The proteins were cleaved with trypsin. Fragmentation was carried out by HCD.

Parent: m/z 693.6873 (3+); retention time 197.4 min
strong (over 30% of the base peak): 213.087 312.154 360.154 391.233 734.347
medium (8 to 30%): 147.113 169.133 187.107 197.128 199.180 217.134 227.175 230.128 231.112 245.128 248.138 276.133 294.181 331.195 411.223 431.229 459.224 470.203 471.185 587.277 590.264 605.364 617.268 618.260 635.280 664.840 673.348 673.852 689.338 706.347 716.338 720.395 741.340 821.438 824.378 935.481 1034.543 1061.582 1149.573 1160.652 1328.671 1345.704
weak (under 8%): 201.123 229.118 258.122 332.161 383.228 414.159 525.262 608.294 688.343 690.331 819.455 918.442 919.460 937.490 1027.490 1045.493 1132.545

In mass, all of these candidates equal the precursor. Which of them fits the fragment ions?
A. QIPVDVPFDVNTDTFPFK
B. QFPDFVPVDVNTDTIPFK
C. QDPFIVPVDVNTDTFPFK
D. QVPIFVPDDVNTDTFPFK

B, peptide QFPDFVPVDVNTDTIPFK.

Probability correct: 99%
Labelled peaks: [(147.113, "y1"), (294.181, "y2"), (391.233, "y3"), (605.364, "y5"), (720.395, "y6"), (821.438, "y7"), (411.223, "y7++"), (935.481, "y8"), (1034.543, "y9"), (1149.573, "y10"), (1345.704, "y12"), (673.348, "y12++"), (276.133, "b2"), (635.280, "b5"), (734.347, "b6"), (1045.493, "b9"), (1132.545, "y10-NH3"), (1328.671, "y12-NH3"), (664.840, "y12-NH3++"), (258.122, "b2-H2O"), (470.203, "b4-H2O"), (471.185, "b4-NH3"), (617.268, "b5-H2O"), (618.260, "b5-NH3"), (716.338, "b6-H2O"), (1027.490, "b9-H2O"), (248.138, "a2"), (169.133, "internal VP-CO"), (197.128, "internal VP"), (213.087, "internal PD"), (217.134, "internal FP-CO"), (245.128, "internal FP"), (312.154, "internal PVD"), (360.154, "internal FPD"), (459.224, "internal PDFV"), (525.262, "internal PVDVN"), (673.852, "y12++ isotope")]